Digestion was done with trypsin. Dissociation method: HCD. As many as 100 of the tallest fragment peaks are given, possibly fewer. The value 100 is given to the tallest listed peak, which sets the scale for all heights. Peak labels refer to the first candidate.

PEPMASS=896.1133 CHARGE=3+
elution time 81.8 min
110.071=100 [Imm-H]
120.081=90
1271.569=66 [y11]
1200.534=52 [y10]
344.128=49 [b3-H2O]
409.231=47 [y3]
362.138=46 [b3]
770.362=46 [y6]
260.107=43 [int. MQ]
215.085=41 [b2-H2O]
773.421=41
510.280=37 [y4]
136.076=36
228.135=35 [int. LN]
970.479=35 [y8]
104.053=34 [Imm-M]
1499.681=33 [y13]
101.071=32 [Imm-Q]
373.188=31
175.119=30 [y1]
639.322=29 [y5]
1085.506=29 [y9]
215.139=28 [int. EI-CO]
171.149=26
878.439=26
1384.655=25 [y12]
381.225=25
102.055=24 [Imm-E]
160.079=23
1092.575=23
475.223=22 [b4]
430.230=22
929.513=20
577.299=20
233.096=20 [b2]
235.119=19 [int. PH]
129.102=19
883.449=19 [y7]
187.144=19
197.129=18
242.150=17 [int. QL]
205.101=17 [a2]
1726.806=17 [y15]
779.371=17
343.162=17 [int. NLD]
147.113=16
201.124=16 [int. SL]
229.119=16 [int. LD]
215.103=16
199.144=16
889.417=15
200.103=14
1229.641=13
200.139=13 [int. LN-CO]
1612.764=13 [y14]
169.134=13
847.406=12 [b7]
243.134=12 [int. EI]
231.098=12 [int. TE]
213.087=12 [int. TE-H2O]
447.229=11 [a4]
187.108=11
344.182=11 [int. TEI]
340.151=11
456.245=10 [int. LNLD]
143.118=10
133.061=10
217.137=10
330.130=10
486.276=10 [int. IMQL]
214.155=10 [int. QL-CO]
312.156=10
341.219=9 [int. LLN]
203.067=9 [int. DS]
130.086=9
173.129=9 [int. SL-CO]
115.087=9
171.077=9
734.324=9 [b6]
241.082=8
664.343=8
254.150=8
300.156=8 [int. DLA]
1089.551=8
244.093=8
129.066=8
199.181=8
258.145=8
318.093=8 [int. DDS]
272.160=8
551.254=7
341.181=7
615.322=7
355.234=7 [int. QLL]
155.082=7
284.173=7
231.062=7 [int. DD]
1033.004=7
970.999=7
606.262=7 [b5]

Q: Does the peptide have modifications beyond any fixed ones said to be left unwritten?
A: No modifications to list.

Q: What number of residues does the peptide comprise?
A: Number of residues: 23.

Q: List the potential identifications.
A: MTEIMQLLNLDLADDSLMETPHR
Match probability: 90%

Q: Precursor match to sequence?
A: The error is +13.7 ppm, given a calculated m/z of 896.1010.